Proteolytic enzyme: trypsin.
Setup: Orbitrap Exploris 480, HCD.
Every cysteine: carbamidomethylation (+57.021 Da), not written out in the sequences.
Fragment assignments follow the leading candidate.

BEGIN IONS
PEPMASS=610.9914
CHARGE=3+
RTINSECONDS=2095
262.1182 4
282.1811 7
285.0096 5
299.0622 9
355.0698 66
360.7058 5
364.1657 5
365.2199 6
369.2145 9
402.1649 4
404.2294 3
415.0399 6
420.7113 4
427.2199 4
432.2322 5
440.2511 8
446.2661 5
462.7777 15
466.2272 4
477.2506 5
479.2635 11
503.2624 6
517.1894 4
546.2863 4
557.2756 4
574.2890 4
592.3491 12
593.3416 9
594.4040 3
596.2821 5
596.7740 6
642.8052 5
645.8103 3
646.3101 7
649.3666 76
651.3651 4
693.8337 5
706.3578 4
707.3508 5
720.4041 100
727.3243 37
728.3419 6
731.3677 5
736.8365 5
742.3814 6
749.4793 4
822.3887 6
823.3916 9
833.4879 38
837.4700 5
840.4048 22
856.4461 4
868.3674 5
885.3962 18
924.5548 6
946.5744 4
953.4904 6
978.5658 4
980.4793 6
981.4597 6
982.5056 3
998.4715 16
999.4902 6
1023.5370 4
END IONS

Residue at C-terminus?
The residue is lysine (K).

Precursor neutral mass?
1829.952 Da, calculated as (m/z − 1.00728) × 3.

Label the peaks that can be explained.
y3 +FAK = 365.2199 | y4 +N = 479.2635 | y5 +L = 592.3491 | y6 +G = 649.3666 | y7 +A = 720.4041 | y7++ = 360.7058 | y8 +L = 833.4879 | y9 +L = 946.5744 | b4 = 369.2145 | b5 +A = 440.2511 | b9 = 885.3962 | b10 +L = 998.4715 | b9-NH3 = 868.3674 | b10-H2O = 980.4793 | b10-NH3 = 981.4597 | int NF = 262.1182 | int PLA = 282.1811 | int ASNE = 402.1649

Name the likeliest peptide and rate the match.
ASPLASNEDLLAGLNFAK - high

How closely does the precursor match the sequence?
Computed m/z 610.9914, giving 0.0 ppm error.

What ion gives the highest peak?
The signal at m/z 720.4041 is annotated y7: the last 7 residues (AGLNFAK), charge 1+.